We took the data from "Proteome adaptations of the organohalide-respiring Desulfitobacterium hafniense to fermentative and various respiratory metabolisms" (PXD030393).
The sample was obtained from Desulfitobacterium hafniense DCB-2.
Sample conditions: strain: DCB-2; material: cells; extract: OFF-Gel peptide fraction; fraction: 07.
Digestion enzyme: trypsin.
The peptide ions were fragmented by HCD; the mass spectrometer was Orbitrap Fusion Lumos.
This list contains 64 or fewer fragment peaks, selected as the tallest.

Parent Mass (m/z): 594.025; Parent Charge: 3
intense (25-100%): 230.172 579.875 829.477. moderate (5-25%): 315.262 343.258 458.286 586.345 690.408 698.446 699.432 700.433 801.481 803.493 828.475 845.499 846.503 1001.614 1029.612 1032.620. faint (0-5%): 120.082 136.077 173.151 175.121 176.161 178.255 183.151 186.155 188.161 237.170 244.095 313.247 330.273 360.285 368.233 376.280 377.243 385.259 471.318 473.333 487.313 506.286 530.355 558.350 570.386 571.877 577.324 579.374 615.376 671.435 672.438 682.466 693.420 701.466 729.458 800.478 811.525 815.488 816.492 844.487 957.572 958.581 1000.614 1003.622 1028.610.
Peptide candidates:
#1 [+229.1629]-IQVQLFEYGPK[+229.1629] - good, 90%
Modifications: a TMT 6/10/11-plex tag on the N-terminus and a TMT 6/10/11-plex tag on K11 | Backbone bonds with an ion: 9 of 10 | Taxon: Desulfitobacterium hafniense
Explained peaks: y1 at 376.280; y2 at 473.333; y2++ at 237.170; y3 at 530.355; y4 at 693.420; b1 at 343.258; b2 at 471.318; b3 at 570.386; b4 at 698.446; b5 at 811.525; a1 at 315.262; F immonium at 120.082; Y immonium at 136.077; tag ion at 230.172